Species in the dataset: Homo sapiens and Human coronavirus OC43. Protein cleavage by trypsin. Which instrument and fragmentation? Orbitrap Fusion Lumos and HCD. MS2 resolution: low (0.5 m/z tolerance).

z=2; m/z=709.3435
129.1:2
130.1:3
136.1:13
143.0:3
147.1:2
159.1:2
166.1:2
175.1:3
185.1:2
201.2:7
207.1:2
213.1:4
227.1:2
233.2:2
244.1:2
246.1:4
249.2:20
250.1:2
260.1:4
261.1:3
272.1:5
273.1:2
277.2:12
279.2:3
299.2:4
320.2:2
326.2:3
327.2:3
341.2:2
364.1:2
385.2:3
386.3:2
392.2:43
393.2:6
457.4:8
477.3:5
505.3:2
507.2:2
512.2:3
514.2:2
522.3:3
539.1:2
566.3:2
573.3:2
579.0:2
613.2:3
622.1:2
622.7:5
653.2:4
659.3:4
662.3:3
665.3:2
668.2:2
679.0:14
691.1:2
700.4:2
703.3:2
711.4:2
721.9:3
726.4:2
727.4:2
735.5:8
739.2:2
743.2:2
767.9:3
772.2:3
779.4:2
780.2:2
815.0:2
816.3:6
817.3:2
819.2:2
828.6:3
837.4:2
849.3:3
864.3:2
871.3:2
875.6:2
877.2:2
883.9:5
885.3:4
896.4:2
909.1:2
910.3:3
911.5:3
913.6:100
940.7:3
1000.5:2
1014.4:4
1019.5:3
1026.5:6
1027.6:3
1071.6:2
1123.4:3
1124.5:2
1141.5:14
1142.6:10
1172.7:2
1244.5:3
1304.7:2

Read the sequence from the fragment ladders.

For precursor m/z 709.3435 and charge 2+: neutral mass 1416.672 Da.

y series, C-terminal residue first, counted from water plus a proton (19.018):
y1 175.1: +156.1 = R
y2 246.1: +71.0 = A
y4 522.3: +276.2 = perhaps E + F, or E + M(+15.99), or L/I + Y (order unknown)
y6 816.3: +294.0 = perhaps F + F, or F + M(+15.99), or M + Y, or M(+15.99) + M(+15.99) (order unknown)
y7 913.6: +97.3 = P
y8 1026.5: +112.9 = L/I
y9 1141.5: +115.0 = D
y10 1304.7: +163.2 = Y
From the final y ion to the full peptide (MH+): 113.0 = L/I

b ladder, starting at 1.007 for a proton, read from the N-terminus:
b2 277.2: +276.2 = perhaps E + F, or E + M(+15.99), or L/I + Y (order unknown)
b3 392.2: +115.0 = D
b(n) 1172.7: +780.5 = an unassigned stretch
Subtract the last b ion from the whole peptide (MH+, less water): 227.0 = perhaps A + R, or K/Q + V, or L/I + N (order unknown)

Sequence with mass gaps: LYDLP[294.0][276.2]AR. I and L are not distinguished.

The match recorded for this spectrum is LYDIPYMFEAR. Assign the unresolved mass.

294.0: YM, 294.104 by calculation
276.2: FE, 276.111 by calculation
The whole peptide comes to 1416.675 Da, against 1416.672 measured.

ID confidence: 0.99
Ion assignments:
  913.6 y7
  392.2 b3
  249.2 a2
  1141.5 y9
  136.1 imm. Y
  277.2 b2
  1142.6 y9 M+1
  457.4 y7(2+)
  1026.5 y8
  393.2 b3 M+1
  816.3 y6
  477.3 a4
  246.1 y2
  522.3 y4
  175.1 y1
  1027.6 y8 M+1
  1304.7 y10
  1172.7 b9
  817.3 y6 M+1